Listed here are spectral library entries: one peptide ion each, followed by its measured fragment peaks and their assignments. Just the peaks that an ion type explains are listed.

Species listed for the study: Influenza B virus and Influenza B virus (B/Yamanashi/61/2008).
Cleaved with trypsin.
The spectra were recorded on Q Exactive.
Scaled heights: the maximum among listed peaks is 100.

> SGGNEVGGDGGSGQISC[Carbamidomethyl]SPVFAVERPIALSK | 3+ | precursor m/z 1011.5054
234.146	19	y2
244.094	17	NE internal
299.099	12	b4-NH3
301.117	10	GNE internal
316.127	25	b4
347.230	9	y3
417.175	7	a5
418.268	14	y4
427.158	21	b5-H2O
428.144	41	b5-NH3
445.171	58	b5
516.246	13	a6
526.230	13	b6-H2O
527.215	19	b6-NH3
542.331	8	y10 2+
544.238	30	b6
615.868	13	y11 2+
628.408	22	y6
713.927	22	y13 2+
757.444	9	y14 2+
757.947	11	y14 2+ 13C
784.509	18	y7
837.457	10	y15 2+
880.979	29	y16 2+
913.552	27	y8
937.523	15	y17 2+
1030.069	13	y19 2+
1030.571	20	y19 2+ 13C
1073.577	8	y20 2+
1074.077	13	y20 2+ 13C
1083.659	34	y10
1102.090	15	y21 2+
1130.598	51	y22 2+
1159.467	8	b14
1188.109	21	y23 2+
1208.121	7	y24-NH3 2+
1216.632	24	y24 2+
1230.733	37	y11
1236.134	10	y25-H2O 2+
1236.633	19	y25-NH3 2+
1245.142	100	y25 2+
1294.684	23	y26 2+
1329.791	7	y12
1426.851	64	y13
1513.886	31	y14
1673.911	22	y15
1760.951	57	y16
1874.034	14	y17
Certainty: 99%

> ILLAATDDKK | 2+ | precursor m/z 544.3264
84.082	24	K-NH3 immonium
86.098	100	L/I immonium
88.041	5	D immonium
129.103	29	y1-H2O
130.087	10	y1-NH3
147.113	19	y1
199.182	35	a2
227.176	26	b2
275.208	6	y2
606.318	5	y5
677.348	8	y6
748.387	11	y7
861.467	10	y8
Certainty: 99%